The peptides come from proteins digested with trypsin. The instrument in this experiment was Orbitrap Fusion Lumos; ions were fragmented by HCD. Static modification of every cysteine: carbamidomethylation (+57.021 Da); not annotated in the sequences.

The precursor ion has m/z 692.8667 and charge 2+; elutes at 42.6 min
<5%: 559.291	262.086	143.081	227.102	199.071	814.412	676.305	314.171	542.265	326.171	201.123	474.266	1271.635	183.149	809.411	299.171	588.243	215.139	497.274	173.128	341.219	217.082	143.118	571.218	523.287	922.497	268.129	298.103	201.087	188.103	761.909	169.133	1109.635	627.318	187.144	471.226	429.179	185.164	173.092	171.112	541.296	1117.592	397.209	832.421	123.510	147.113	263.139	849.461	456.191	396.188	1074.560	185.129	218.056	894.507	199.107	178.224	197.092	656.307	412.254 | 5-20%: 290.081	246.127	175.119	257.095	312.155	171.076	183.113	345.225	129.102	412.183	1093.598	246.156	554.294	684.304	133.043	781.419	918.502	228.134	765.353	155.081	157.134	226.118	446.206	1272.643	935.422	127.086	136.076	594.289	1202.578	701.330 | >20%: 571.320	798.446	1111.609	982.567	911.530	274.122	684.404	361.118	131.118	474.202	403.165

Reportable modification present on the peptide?
No, there is none to report.

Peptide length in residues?
It contains 12 residues.

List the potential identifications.
LCEALNLPEVAR (very strong)

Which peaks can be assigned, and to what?
133.04  imm. C(cam)
143.12  internal-VA-CO
157.13  internal-AL-CO
171.11  internal-VA
173.09  internal-EA-CO
175.12  y1
185.13  internal-AL
199.11  internal-PE-CO
201.09  internal-EA
227.10  internal-PE
228.13  internal-LN
246.13  a2
246.16  y2
262.09  internal-CE-CO
274.12  b2
290.08  internal-CE
299.17  internal-ALN
314.17  internal-EAL
326.17  internal-PEV
341.22  internal-LNL
345.23  y3
361.12  internal-CEA
397.21  internal-PEVA
403.17  b3
412.25  internal-ALNL
446.21  a4
456.19  b4-H2O
474.20  b4
474.27  y4
554.29  y5-NH3
571.32  y5
627.32  y11-H2O^2
684.30  b6-NH3
684.40  y6
701.33  b6
781.42  y7-NH3
798.45  y7
814.41  b7
894.51  y8-NH3
911.53  y8
982.57  y9
1093.60  y10-H2O
1111.61  y10
1271.64  y11
1272.64  y11 M+1

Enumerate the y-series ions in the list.
y1, y2, y3, y4, y5, y6, y7, y8, y9, y10 and y11.

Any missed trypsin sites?
None.